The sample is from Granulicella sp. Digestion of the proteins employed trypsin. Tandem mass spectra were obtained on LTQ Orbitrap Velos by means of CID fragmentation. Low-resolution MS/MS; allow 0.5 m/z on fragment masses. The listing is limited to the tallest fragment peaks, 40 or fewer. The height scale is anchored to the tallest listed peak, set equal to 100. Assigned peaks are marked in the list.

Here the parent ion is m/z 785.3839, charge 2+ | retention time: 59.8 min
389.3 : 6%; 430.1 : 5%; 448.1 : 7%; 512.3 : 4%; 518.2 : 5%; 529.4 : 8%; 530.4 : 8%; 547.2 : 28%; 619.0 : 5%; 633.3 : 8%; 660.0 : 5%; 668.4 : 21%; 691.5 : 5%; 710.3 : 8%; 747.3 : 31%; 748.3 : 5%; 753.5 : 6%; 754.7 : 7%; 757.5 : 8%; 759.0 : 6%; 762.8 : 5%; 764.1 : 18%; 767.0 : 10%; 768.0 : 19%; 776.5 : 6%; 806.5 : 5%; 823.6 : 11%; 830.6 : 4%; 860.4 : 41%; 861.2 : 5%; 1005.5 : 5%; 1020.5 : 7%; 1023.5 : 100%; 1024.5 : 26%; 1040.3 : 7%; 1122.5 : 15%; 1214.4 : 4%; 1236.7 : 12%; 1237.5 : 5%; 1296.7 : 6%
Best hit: unassigned